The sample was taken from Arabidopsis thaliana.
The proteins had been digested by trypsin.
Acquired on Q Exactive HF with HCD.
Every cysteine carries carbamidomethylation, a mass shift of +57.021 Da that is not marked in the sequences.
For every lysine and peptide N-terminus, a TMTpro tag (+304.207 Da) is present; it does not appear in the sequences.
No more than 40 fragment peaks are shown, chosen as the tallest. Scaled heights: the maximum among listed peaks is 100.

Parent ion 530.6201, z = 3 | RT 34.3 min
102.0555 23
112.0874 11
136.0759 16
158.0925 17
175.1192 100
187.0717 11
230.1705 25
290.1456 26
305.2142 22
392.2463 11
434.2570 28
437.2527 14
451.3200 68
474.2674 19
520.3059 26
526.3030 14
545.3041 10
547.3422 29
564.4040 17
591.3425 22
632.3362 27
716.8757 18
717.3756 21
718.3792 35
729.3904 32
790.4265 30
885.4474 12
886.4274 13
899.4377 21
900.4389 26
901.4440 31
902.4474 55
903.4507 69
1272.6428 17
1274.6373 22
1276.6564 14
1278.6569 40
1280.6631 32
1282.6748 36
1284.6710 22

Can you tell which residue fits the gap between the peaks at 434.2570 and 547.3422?
Observed 113.0852, residue mass 113.0841, matched to leucine or isoleucine (L/I).

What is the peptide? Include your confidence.
EIAGDAPSAPTTR (0.99)

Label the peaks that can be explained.
y1+ (175.12); y7+ (729.39); b5+ (790.43); b2+ (547.34); b1+ (434.26); y6+ (632.34); imm(E) (102.06); tag ion (305.21); y4+ (474.27); y1-NH3+ (158.09); imm(R-NH3) (112.09); y5+ (545.30)

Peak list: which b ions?
b1, b2 and b5.

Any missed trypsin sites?
No, none.